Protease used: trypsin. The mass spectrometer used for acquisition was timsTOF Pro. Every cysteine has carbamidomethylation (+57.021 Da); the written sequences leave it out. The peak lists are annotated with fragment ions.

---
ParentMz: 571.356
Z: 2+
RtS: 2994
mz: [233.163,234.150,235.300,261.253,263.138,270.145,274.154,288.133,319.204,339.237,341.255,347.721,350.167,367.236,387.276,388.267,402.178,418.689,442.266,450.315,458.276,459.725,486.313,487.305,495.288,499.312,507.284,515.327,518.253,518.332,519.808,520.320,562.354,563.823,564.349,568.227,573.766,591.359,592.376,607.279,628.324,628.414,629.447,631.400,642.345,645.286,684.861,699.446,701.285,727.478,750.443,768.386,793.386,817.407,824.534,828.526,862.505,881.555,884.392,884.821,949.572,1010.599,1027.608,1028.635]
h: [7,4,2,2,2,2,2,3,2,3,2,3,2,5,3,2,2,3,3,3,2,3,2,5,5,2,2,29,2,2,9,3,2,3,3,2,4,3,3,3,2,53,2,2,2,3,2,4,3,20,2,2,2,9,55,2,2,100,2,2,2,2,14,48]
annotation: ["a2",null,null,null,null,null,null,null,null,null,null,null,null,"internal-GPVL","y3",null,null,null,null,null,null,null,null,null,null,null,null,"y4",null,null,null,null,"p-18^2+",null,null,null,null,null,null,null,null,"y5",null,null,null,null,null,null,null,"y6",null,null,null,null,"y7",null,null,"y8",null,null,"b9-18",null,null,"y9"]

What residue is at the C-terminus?
Arginine, written R.

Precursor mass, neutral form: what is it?
M = (m/z − 1.00728) × 2 = 1140.697 Da.

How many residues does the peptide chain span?
10 residues long.

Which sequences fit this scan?
1) IFGPVLQIVR (0.99)

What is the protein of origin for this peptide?
methylmalonate-semialdehyde dehydrogenase (CoA acylating) (CCNA_02357, A0A0H3CA89), residues 384 to 393.